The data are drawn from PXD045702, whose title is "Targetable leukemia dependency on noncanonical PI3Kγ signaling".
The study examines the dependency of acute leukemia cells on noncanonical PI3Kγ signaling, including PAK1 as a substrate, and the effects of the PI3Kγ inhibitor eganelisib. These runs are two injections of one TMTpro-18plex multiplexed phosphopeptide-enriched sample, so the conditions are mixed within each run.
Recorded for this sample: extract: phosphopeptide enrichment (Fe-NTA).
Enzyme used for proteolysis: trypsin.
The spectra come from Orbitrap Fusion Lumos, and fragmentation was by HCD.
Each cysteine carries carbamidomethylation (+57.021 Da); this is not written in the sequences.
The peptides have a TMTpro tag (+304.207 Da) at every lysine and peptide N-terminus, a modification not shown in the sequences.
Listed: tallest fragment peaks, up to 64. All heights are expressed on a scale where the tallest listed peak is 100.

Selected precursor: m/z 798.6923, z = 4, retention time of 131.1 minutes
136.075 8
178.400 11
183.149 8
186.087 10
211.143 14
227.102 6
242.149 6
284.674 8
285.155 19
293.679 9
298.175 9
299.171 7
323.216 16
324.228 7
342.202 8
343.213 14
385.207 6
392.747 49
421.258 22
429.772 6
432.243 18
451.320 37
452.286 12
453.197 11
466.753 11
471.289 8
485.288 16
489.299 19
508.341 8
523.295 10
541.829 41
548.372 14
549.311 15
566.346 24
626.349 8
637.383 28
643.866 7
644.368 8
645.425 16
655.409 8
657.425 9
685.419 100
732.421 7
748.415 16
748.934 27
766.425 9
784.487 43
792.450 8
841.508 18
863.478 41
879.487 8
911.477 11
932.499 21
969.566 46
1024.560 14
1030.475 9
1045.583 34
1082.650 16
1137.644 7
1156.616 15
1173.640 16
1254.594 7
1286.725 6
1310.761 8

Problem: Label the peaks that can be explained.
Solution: 451.32 -> y1, 566.35 -> y2, 637.38 -> y3, 766.43 -> y4, 863.48 -> y5, 432.24 -> y5++, 1030.48 -> y6, 489.30 -> b2, 685.42 -> b4, 784.49 -> b5, 841.51 -> b6, 969.57 -> b7, 1082.65 -> b8, 1310.76 -> b10, 748.42 -> y4-H2O, 932.50 -> y6-H3PO4, 466.75 -> y6-H3PO4++, 1045.58 -> y7-H3PO4, 523.30 -> y7-H3PO4++, 1173.64 -> y8-H3PO4, 1254.59 -> y8-NH3, 1286.73 -> y9-H3PO4, 643.87 -> y9-H3PO4++, 748.93 -> y11-H3PO4++, 792.45 -> y12-H3PO4++, 471.29 -> b2-H2O, 657.43 -> a4, 183.15 -> internal PL-CO, 186.09 -> internal GQ, 211.14 -> internal PL, 227.10 -> internal PE, 242.15 -> internal QL, 285.16 -> internal VGQ, 298.18 -> internal SPL, 299.17 -> internal GQL, 324.23 -> internal PLI, 342.20 -> internal LID, 385.21 -> internal LSSP, 452.29 -> internal PLIQ, 644.37 -> y9-H3PO4++ 13C

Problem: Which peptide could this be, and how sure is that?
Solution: PSPVVGQLIDLSSPLIQLS[Phospho]PEADK
How sure: 0.99

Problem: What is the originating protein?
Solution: G2 and S phase-expressed protein 1 (GTSE1, Q9NYZ3), residues 706 to 729.

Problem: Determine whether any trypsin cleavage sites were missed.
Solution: The peptide contains none.

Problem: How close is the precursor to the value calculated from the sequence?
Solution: Error +0.4 ppm vs. calculated m/z 798.6920.

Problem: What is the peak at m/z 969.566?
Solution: Assignment for m/z 969.566: b7, i.e. the first 7 residues (PSPVVGQ), charge 1+.